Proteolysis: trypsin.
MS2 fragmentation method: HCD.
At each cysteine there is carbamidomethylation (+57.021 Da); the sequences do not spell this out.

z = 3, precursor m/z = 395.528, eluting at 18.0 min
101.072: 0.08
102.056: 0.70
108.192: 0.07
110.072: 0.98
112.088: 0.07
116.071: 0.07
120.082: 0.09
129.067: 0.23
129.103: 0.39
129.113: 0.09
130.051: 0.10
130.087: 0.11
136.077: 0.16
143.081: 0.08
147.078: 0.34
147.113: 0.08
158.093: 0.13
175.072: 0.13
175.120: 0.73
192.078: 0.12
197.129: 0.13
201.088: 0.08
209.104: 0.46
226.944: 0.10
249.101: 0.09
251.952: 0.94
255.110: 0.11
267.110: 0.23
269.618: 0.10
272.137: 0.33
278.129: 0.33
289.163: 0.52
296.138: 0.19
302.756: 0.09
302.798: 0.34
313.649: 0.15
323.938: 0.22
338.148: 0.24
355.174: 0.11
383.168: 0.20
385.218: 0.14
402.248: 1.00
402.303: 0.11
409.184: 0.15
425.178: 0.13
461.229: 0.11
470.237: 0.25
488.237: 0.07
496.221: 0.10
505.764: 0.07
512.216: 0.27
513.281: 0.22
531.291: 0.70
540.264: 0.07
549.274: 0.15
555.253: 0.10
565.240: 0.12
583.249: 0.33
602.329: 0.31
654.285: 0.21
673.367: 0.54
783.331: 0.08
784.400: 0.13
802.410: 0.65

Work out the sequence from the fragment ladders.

Neutral precursor mass: 1183.562 Da, from m/z 395.528 at charge 3+.

y series, reading in from the C-terminus, initial value water plus a proton (19.018):
y1 175.120: +156.102 = R
y2 289.163: +114.043 = N
y3 402.248: +113.085 = L/I
y4 531.291: +129.043 = E
y5 602.329: +71.038 = A
y6 673.367: +71.038 = A
y7 802.410: +129.043 = E
What is left from the last y ion to MH+: 382.16 = an unread stretch

b-ion series, N-terminus onward, starting at 1.007 (a proton):
b2 175.072: +174.065 = a mass that would fit S + S
b4 383.168: +208.096 = maybe A + H; order not shown
b5 512.216: +129.048 = E
b6 583.249: +71.033 = A
b7 654.285: +71.036 = A
b8 783.331: +129.046 = E
Last b ion to whole peptide (MH+, less water): 383.23 = an unread stretch

Combined: [gap 174.065][gap 208.096]EAAELNR. These steps give only the mass of each gap. Read L as L or I.

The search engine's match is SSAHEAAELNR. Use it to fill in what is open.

Gap 174.065 -> SS (174.064)
Gap 208.096 -> AH (208.096)
Whole peptide: calculated 1183.558 Da, measured 1183.562.

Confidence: 99%
Ion assignments: imm(E) at 102.056; imm(H) at 110.072; imm(R-NH3) at 112.088; imm(R) at 129.113; AA internal at 143.081; a2 at 147.078; y1-NH3 at 158.093; b2 at 175.072; y1 at 175.120; EA internal at 201.088; AH internal at 209.104; HE-H2O internal at 249.101; HE internal at 267.110; y2-NH3 at 272.137; SAH-H2O internal at 278.129; y2 at 289.163; SAH internal at 296.138; AHE internal at 338.148; a4 at 355.174; b4 at 383.168; y3-NH3 at 385.218; y3 at 402.248; AHEA internal at 409.184; SAHE internal at 425.178; y8-H2O^2 at 461.229; y8^2 at 470.237; b5 at 512.216; y4-H2O at 513.281; y4 at 531.291; y10-H2O^2 at 540.264; y10^2 at 549.274; a6 at 555.253; b6-H2O at 565.240; b6 at 583.249; y5 at 602.329; b7 at 654.285; y6 at 673.367; b8 at 783.331; y7-H2O at 784.400; y7 at 802.410